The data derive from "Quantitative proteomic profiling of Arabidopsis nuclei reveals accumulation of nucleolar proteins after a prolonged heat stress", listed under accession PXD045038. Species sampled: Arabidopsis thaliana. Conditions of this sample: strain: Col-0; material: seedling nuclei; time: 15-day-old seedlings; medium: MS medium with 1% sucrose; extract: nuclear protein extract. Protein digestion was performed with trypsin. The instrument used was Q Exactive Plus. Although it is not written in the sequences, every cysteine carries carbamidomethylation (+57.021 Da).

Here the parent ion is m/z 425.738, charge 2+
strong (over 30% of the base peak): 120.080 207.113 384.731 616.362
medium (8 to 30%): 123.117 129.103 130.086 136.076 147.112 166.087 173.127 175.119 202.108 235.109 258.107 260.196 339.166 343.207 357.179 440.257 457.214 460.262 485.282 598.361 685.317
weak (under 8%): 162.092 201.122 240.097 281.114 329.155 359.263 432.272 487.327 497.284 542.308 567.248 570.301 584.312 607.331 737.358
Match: SFEQVLK (prob. 99%)
Modified residues: none
Elemental formula: C39H63N9O12
Bonds covered: 5 of 6
Neutral mass: 849.461 Da
Labelled peaks: 120.08: imm(F) | 129.10: y1-H2O | 130.09: y1-NH3 | 147.11: y1 | 207.11: a2 | 235.11: b2 | 240.10: int EQ-H2O | 258.11: int EQ | 260.20: y2 | 359.26: y3 | 487.33: y4 | 598.36: y5-H2O | 616.36: y5